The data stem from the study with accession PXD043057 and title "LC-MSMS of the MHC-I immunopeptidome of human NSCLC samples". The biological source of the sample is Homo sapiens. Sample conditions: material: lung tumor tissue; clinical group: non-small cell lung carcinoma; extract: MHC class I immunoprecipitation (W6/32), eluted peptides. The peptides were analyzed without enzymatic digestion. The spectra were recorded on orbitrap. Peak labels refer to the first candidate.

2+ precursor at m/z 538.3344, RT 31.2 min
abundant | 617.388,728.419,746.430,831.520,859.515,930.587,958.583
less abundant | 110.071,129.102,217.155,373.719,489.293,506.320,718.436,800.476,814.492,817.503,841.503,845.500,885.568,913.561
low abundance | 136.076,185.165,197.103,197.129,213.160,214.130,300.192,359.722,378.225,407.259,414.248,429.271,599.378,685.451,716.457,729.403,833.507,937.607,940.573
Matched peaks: 217.155 y2; 214.130 b2; 489.293 b4; 617.388 b5; 746.430 b6; 373.719 b6++; 859.515 b7; 958.583 b8; 197.103 b2-NH3; 599.378 b5-H2O; 300.192 b5-H2O++; 728.419 b6-H2O; 729.403 b6-NH3; 841.503 b7-H2O; 940.573 b8-H2O; 718.436 a6; 831.520 a7; 930.587 a8; 185.165 internal IV-CO; 213.160 internal IV
Candidate peptides:
- GRFKKEIVV | 99%
Modified residues: none; Formula: C50H86N14O12; Calculated monoisotopic mass: 1074.6550 Da; Backbone bonds with an ion: 6 of 8; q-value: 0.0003; Residues the ladder does not order: G1-R2, F3-K4